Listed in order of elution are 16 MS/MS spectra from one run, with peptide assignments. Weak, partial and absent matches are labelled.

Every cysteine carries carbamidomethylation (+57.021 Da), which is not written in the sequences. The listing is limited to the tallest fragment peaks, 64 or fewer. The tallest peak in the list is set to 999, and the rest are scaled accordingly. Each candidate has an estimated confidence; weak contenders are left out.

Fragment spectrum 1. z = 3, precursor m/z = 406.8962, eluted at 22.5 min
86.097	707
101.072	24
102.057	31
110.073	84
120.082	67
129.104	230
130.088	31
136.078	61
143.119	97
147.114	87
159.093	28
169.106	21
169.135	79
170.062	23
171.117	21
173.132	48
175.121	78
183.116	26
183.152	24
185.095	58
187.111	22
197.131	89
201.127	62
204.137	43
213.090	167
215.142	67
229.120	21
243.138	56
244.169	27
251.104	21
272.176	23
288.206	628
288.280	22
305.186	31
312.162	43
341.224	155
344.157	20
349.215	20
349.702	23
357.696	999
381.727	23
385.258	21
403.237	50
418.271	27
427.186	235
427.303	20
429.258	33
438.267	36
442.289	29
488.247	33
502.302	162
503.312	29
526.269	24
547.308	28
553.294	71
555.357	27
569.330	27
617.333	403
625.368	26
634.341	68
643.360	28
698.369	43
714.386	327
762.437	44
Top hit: LDDLKSELTGK [almost certain]
Formula: C52H91N13O20
Theoretical neutral mass: 1217.6503 Da
Intensity explained: 26%
Protein's organism: Homo sapiens
Peak labels:
147.114  y1 +K
204.137  y2 +G
305.186  y3 +T
418.271  y4 +L
547.308  y5 +E
634.341  y6 +S
762.437  y7 +K
381.727  y7^2
438.267  y8^2 +L
553.294  y10^2 +DD
229.120  b2 +LD
129.104  y1-H2O
130.088  y1-NH3
187.111  y2-NH3
429.258  y8-H2O^2
201.127  a2
86.097  imm L/I
102.057  imm E

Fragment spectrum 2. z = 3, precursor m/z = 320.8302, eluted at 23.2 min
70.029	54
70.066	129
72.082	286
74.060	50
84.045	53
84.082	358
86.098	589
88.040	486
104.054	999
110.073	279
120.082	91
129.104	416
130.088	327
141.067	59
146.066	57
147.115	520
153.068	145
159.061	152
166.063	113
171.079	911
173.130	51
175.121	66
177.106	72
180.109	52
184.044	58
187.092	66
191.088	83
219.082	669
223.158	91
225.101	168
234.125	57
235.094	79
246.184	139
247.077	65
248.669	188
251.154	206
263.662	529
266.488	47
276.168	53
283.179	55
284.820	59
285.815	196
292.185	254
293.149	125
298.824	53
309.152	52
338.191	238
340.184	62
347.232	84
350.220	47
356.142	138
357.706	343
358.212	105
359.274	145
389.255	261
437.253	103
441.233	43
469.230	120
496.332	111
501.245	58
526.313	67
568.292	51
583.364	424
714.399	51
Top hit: DMMSHLVK [almost certain]
Formula: C40H69N11O12S2
Theoretical neutral mass: 959.4569 Da
Intensity explained: 63%
Protein's organism: Homo sapiens
Peak labels:
147.115  y1 +K
74.060  y1^2
246.184  y2 +V
359.274  y3 +L
496.332  y4 +H
248.669  y4^2
583.364  y5 +S
292.185  y5^2
714.399  y6 +M
357.706  y6^2
247.077  b2 +DM
129.104  y1-H2O
130.088  y1-NH3
283.179  y5-H2O^2
88.040  a1
219.082  a2
223.158  int(HL-CO)
225.101  int(SH)
251.154  int(HL)
356.142  int(MSH)
437.253  int(SHLV)
469.230  int(MSHL)
72.082  imm V
84.082  imm K-NH3
86.098  imm L/I
104.054  imm M
110.073  imm H

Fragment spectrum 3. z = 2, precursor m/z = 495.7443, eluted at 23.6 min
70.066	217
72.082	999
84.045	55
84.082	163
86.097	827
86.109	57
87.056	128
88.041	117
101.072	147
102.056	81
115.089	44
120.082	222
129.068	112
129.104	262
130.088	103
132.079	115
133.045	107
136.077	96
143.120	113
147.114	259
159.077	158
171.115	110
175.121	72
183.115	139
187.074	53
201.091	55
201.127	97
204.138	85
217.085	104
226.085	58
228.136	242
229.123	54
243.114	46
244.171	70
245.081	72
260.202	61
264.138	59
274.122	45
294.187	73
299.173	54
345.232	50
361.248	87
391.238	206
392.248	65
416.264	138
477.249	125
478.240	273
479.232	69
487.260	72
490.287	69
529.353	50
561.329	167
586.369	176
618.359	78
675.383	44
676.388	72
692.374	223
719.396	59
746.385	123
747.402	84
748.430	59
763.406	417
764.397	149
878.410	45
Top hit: DECGLALGR [more likely than not]
Peak labels:
175.121  y1 +R
345.232  y3 +LG
416.264  y4 +A
529.353  y5 +L
586.369  y6 +G
746.385  y7 +C
245.081  b2 +DE
88.041  a1
217.085  a2
84.045  imm E-H2O
86.097  imm L/I
102.056  imm E
133.045  imm C(cam)

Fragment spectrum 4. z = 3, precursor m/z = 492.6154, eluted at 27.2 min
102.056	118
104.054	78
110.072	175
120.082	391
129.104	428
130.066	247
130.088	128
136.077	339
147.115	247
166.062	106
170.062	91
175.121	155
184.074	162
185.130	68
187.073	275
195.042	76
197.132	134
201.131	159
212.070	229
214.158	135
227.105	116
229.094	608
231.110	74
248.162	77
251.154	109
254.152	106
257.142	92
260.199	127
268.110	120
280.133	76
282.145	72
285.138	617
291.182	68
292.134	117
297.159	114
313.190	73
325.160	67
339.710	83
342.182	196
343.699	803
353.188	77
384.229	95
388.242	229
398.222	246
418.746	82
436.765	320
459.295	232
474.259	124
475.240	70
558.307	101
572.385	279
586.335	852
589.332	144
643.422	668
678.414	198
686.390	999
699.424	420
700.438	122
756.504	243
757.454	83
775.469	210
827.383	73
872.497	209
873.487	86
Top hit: QLGAYAPPPHVIGR [highly likely]
Formula: C68H106N20O17
Theoretical neutral mass: 1474.8045 Da
Intensity explained: 16%
Protein's organism: Homo sapiens
Peak labels:
175.121  y1 +R
291.182  y5^2
678.414  y6 +P
339.710  y6^2
775.469  y7 +P
388.242  y7^2
436.765  y8^2 +P
589.332  y11^2 +AYA
282.145  b3-NH3
353.188  b4-NH3
214.158  a2
110.072  imm H
136.077  imm Y

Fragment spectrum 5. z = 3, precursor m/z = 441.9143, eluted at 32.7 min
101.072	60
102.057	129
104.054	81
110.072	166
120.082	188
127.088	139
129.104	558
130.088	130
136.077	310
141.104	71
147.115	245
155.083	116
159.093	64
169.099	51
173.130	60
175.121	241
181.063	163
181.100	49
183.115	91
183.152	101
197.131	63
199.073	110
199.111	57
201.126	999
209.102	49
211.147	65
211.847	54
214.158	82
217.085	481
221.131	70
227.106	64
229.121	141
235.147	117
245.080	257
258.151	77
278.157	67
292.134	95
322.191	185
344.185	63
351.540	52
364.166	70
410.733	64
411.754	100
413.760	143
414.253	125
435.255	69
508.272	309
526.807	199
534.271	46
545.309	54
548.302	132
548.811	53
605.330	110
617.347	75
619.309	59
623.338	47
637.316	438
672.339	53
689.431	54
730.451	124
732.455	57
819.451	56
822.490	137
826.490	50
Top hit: DLPEHAVLK[Carbamyl]MK [more likely than not]
Peak labels:
147.115  y1 +K
278.157  y2 +M
732.455  y6
435.255  y7^2 +H
548.302  y9^2 +PE
229.121  b2 +DL
129.104  y1-H2O
130.088  y1-NH3
201.126  a2
364.166  int(PEH)
534.271  int(PEHAV)
102.057  imm E
104.054  imm M
110.072  imm H

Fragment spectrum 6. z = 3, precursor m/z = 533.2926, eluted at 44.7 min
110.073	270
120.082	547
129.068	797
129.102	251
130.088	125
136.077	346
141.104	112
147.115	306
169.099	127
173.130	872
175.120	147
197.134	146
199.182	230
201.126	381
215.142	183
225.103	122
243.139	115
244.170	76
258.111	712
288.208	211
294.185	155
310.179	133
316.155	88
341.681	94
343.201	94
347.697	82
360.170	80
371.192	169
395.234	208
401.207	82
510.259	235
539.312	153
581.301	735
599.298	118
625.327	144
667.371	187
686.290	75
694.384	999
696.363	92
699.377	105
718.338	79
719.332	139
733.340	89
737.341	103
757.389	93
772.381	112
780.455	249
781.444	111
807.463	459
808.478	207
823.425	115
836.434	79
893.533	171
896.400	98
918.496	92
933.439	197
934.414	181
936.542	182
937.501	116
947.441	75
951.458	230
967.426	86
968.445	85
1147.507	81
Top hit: SLENNFLLQHNIR [highly likely]
Formula: C70H112N22O21
Theoretical neutral mass: 1596.8372 Da
Intensity explained: 24%
Protein's organism: Homo sapiens
Peak labels:
175.120  y1 +R
288.208  y2 +I
539.312  y4 +HN
667.371  y5 +Q
780.455  y6 +L
893.533  y7 +L
699.377  y11^2
201.126  b2 +SL
173.130  a2
110.073  imm H
120.082  imm F

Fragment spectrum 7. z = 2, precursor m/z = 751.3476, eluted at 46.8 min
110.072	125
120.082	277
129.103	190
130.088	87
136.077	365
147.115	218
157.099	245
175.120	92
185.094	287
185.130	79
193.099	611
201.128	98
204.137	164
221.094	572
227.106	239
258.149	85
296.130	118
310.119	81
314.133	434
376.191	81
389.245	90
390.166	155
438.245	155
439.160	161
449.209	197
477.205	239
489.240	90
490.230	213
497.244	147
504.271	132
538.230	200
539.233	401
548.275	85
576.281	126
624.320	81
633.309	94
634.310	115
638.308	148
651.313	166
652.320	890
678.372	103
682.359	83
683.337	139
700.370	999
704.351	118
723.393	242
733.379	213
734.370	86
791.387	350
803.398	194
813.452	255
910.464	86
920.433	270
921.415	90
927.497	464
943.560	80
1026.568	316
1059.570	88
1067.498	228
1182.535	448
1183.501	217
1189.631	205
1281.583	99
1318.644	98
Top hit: GYVDFESAEDLEK [almost certain]
Formula: C66H96N14O26
Theoretical neutral mass: 1500.6620 Da
Intensity explained: 31%
Protein's organism: Homo sapiens
Peak labels:
147.115  y1 +K
389.245  y3 +LE
504.271  y4 +D
633.309  y5 +E
704.351  y6 +A
791.387  y7 +S
920.433  y8 +E
1067.498  y9 +F
1182.535  y10 +D
1281.583  y11 +V
221.094  b2 +GY
129.103  y1-H2O
130.088  y1-NH3
258.149  y2-H2O
193.099  a2
120.082  imm F
136.077  imm Y

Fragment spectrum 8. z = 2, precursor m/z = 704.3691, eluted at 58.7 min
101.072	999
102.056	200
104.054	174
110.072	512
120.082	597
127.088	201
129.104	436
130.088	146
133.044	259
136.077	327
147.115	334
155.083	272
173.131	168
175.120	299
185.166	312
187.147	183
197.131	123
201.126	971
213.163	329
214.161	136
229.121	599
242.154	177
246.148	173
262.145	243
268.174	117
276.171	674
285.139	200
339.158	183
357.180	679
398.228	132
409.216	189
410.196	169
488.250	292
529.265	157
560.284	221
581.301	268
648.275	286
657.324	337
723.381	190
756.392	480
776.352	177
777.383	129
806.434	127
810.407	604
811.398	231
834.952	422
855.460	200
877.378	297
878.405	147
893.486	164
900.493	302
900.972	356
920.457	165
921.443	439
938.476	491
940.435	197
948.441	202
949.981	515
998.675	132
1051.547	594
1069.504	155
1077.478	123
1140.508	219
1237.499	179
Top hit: DLQIQSSNLFDK [almost certain]
Formula: C61H98N16O22
Theoretical neutral mass: 1406.7042 Da
Intensity explained: 41%
Protein's organism: Homo sapiens
Peak labels:
147.115  y1 +K
262.145  y2 +D
409.216  y3 +F
723.381  y6 +SNL
810.407  y7 +S
938.476  y8 +Q
1051.547  y9 +I
229.121  b2 +DL
357.180  b3 +Q
129.104  y1-H2O
130.088  y1-NH3
920.457  y8-H2O
921.443  y8-NH3
581.301  b5-NH3
201.126  a2
101.072  imm Q
120.082  imm F

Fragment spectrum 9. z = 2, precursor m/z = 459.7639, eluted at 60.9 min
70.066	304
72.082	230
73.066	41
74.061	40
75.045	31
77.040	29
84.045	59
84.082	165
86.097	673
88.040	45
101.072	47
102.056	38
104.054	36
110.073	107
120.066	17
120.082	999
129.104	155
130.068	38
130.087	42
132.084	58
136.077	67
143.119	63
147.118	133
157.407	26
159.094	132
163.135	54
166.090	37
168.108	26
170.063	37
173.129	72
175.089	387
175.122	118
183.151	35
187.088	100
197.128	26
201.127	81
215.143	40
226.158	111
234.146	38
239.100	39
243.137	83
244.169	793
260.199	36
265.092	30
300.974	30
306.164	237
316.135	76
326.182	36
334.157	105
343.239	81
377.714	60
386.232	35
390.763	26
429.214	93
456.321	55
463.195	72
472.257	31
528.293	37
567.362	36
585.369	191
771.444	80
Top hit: FWEIVPK [almost certain]
Formula: C47H67N9O10
Theoretical neutral mass: 917.5011 Da
Intensity explained: 70%
Protein's organism: Homo sapiens
Peak labels:
244.169  y2 +PK
343.239  y3 +V
456.321  y4 +I
585.369  y5 +E
771.444  y6 +W
386.232  y6^2
334.157  b2 +FW
463.195  b3 +E
129.104  y1-H2O
130.087  y1-NH3
226.158  y2-H2O
567.362  y5-H2O
377.714  y6-NH3^2
306.164  a2
197.128  int(VP)
215.143  int(EI-CO)
243.137  int(EI)
429.214  int(WEI)
70.066  imm P
72.082  imm V
84.045  imm E-H2O
84.082  imm K-NH3
86.097  imm L/I
102.056  imm E
120.082  imm F
159.094  imm W

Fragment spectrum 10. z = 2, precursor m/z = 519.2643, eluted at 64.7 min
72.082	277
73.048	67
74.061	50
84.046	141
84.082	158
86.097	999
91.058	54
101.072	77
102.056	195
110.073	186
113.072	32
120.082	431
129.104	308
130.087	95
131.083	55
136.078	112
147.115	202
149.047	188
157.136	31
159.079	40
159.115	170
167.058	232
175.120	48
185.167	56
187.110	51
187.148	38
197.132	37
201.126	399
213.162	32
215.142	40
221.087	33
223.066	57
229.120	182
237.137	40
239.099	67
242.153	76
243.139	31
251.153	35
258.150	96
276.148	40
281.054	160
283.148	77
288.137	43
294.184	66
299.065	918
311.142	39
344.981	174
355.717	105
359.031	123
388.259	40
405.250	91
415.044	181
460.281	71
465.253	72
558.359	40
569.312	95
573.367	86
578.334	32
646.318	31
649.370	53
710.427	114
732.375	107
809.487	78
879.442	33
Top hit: GTFYFQFK [highly likely]
Formula: C53H68N10O12
Theoretical neutral mass: 1036.5018 Da
Intensity explained: 24%
Protein's organism: Homo sapiens
Peak labels:
147.115  y1 +K
294.184  y2 +F
569.312  y4 +FQ
732.375  y5 +Y
879.442  y6 +F
159.079  b2 +GT
129.104  y1-H2O
130.087  y1-NH3
288.137  b3-H2O
131.083  a2
74.061  imm T
84.046  imm Q-NH3
84.082  imm K-NH3
101.072  imm Q
120.082  imm F
136.078  imm Y

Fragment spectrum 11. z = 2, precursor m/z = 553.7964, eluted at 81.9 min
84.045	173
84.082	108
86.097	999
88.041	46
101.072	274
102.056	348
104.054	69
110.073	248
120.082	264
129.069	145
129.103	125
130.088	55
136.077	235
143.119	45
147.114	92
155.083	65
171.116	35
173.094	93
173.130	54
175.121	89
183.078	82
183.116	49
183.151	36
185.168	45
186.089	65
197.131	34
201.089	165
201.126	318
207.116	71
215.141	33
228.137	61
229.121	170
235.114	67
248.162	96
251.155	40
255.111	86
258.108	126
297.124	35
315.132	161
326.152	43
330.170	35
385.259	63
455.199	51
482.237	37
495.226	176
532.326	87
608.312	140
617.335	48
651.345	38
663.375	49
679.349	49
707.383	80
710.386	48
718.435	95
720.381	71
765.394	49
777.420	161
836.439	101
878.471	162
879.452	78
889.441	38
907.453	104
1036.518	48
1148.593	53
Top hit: DLTGGMFPLR [almost certain]
Formula: C49H79N13O14S
Theoretical neutral mass: 1105.5590 Da
Intensity explained: 36%
Protein's organism: Homo sapiens
Peak labels:
175.121  y1 +R
385.259  y3 +PL
532.326  y4 +F
663.375  y5 +M
720.381  y6 +G
777.420  y7 +G
878.471  y8 +T
229.121  b2 +DL
330.170  b3 +T
88.041  a1
201.126  a2
86.097  imm L/I
104.054  imm M
120.082  imm F

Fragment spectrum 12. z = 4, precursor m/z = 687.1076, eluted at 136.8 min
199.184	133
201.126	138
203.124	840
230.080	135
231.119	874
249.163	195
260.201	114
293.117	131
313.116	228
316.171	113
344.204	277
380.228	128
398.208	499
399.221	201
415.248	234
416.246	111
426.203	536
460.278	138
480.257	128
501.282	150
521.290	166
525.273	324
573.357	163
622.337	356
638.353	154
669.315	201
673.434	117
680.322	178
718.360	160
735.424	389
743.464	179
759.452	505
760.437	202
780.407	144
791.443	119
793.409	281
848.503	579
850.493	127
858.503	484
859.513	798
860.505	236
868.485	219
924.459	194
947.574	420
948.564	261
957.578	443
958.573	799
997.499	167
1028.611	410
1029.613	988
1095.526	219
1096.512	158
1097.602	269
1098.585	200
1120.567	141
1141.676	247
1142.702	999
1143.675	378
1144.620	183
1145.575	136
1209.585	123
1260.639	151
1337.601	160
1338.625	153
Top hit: VDIDDHTDLAIEYEVSAVPTVLAMK at M+1 [about even]
Peak labels:
759.452  y7
380.228  y7^2
858.503  y8 +V
1337.601  b12
669.315  b12^2
859.513  y8 M+1

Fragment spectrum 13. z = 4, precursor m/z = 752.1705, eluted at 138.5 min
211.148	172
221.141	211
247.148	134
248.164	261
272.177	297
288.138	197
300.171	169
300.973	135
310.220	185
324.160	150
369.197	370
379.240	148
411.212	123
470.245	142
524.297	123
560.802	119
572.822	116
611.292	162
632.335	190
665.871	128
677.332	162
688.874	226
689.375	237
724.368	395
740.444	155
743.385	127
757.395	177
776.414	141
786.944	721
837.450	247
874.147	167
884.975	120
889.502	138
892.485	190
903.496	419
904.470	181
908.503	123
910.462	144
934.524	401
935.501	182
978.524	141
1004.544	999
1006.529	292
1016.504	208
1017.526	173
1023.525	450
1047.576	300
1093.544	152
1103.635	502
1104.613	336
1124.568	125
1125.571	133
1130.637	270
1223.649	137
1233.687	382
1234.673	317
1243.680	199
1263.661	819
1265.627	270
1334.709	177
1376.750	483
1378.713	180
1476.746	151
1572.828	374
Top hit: VTWLAETTHALPIPVICVTYEHLITK [highly likely]
Formula: C140H221N33O38S
Theoretical neutral mass: 3004.6096 Da
Intensity explained: 38%
Protein's organism: Homo sapiens
Peak labels:
248.164  y2 +TK
740.444  y6
903.496  y7 +Y
1004.544  y8 +T
1103.635  y9 +V
1263.661  y10 +C
632.335  y10^2
1376.750  y11 +I
688.874  y11^2
1572.828  y13 +PV
786.944  y13^2
1223.649  b11
369.197  b3-H2O
470.245  int(PVIC)
689.375  y11^2 M+1

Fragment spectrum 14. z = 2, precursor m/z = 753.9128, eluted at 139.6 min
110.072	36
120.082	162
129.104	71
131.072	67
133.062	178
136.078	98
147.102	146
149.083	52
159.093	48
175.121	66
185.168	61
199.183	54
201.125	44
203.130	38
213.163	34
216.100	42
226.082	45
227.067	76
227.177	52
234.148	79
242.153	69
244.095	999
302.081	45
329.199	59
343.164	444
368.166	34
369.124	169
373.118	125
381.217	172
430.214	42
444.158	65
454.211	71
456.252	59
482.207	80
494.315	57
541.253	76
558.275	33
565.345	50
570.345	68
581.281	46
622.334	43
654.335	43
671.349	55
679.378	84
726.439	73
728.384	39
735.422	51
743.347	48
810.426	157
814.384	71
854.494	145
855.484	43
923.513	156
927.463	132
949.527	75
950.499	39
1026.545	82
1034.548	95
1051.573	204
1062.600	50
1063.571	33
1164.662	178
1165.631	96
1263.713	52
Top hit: DQVIQLMNAIFSK [almost certain]
Formula: C67H111N17O20S
Theoretical neutral mass: 1505.7912 Da
Intensity explained: 53%
Protein's organism: Homo sapiens
Peak labels:
234.148  y2 +SK
381.217  y3 +F
565.345  y5 +AI
679.378  y6 +N
810.426  y7 +M
923.513  y8 +L
1051.573  y9 +Q
1164.662  y10 +I
1263.713  y11 +V
244.095  b2 +DQ
343.164  b3 +V
456.252  b4 +I
129.104  y1-H2O
1034.548  y9-NH3
226.082  b2-H2O
227.067  b2-NH3
216.100  a2
185.168  int(VI-CO)
213.163  int(VI)
242.153  int(IQ)
430.214  int(LMNA)
120.082  imm F

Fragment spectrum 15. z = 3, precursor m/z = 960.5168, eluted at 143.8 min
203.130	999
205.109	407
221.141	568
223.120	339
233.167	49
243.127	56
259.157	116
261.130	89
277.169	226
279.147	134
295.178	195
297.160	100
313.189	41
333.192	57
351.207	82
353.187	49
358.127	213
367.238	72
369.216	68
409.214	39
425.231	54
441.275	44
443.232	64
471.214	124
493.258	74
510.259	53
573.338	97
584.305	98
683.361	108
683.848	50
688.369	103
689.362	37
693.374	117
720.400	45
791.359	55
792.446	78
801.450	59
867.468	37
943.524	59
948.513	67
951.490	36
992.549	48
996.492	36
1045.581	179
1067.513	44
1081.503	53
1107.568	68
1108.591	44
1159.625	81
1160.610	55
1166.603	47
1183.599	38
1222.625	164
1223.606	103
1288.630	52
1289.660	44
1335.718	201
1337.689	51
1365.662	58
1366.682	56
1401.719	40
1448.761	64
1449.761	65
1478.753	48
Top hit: LGDPAEYAHLVQAIIENPFLN[Deamidated]GEVIR [about even]
Peak labels:
573.338  y5
688.369  y6 +N[Deamidated]
801.450  y7 +L
948.513  y8 +F
1045.581  y9 +P
1159.625  y10 +N
1288.630  y11 +E
1401.719  y12 +I
1067.513  b10
1166.603  b11 +V
1365.662  b13 +QA
1478.753  b14 +I
1337.689  a13

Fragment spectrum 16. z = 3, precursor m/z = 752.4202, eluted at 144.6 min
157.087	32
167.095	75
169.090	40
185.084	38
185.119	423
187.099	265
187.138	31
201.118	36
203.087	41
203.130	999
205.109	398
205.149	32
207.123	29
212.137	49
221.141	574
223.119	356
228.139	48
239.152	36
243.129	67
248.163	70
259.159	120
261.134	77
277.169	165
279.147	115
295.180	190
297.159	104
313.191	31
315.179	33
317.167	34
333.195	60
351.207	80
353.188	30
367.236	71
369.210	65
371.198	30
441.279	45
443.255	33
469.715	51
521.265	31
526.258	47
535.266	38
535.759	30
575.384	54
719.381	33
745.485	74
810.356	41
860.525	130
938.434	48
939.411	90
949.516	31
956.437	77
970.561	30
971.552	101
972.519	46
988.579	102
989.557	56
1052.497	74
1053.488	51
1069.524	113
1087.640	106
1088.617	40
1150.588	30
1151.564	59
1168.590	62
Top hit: QLN[Deamidated]HFWEIVVQDGITLITK [highly likely]
Formula: C105H163N25O30
Theoretical neutral mass: 2254.1998 Da
Intensity explained: 22%
Protein's organism: Homo sapiens
Peak labels:
248.163  y2 +TK
575.384  y5 +TLI
745.485  y7 +GI
860.525  y8 +D
988.579  y9 +Q
1087.640  y10 +V
956.437  b7
1069.524  b8 +I
535.266  b8^2
1168.590  b9 +V
970.561  y9-H2O
971.552  y9-NH3
810.356  b6-NH3
938.434  b7-H2O
939.411  b7-NH3
469.715  b7-H2O^2
1052.497  b8-NH3
526.258  b8-H2O^2
1150.588  b9-H2O
1151.564  b9-NH3
441.279  int(EIVV)

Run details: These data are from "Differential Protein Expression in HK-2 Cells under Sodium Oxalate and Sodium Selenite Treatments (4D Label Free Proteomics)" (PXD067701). The analysed material came from Homo sapiens. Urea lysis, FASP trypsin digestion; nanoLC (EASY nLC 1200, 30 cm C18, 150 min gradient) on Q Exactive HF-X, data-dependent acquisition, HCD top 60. Conditions of this sample: strain: HK-2; material: cells. Protein cleavage by trypsin. Fragmentation = HCD.